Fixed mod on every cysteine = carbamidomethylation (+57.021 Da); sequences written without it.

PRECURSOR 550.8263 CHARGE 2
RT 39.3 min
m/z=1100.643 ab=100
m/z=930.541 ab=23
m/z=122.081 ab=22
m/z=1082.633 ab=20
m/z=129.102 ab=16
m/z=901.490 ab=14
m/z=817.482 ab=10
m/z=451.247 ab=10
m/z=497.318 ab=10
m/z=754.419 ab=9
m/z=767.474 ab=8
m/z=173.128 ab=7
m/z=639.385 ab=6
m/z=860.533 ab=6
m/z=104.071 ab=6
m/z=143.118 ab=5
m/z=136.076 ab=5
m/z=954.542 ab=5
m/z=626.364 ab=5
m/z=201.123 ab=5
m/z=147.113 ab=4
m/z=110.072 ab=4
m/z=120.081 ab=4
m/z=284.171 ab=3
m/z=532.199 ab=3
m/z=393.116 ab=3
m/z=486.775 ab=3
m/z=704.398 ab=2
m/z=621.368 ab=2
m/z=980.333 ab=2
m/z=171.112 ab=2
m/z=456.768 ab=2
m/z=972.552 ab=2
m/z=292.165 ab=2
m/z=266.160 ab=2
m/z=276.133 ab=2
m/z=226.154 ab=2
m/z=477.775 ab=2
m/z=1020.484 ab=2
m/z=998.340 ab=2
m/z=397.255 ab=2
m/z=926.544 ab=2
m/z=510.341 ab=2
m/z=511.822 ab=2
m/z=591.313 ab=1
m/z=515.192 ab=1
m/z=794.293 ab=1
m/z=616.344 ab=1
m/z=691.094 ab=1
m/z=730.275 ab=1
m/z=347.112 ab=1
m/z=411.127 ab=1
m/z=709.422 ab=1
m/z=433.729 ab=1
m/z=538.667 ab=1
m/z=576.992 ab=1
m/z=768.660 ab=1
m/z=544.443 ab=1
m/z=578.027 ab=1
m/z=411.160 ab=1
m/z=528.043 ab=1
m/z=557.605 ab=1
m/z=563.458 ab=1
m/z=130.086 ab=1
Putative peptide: GLYKELLHK (confidence 99%)
Modified residues: none | Elemental formula: C52H85N13O13 | Calculated monoisotopic mass: 1099.6390 Da | Bond coverage: 7 of 8
Fragment matches: 147.113 is y1+ +K, 284.171 is y2+ +H, 397.255 is y3+ +L, 510.341 is y4+ +L, 639.385 is y5+ +E, 767.474 is y6+ +K, 930.541 is y7+ +Y, 171.112 is b2+ +GL, 591.313 is b5+ +YKE, 704.398 is b6+ +L, 817.482 is b7+ +L, 954.542 is b8+ +H, 477.775 is b8++, 129.102 is y1-H2O+, 130.086 is y1-NH3+, 266.160 is y2-H2O+, 621.368 is y5-H2O+, 456.768 is y7-H2O++, 143.118 is a2+, 926.544 is a8+, 1100.643 is prec+, 110.072 is imm H, 136.076 is imm Y

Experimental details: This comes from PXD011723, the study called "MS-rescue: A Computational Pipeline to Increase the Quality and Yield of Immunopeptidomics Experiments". The biological source of the sample is Homo sapiens. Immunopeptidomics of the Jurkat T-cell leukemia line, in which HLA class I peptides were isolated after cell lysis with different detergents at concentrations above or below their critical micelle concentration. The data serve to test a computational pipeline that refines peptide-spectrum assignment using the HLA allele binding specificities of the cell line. No digest: the peptides were measured without adding a protease. For these measurements the instrument was Orbitrap Fusion Lumos.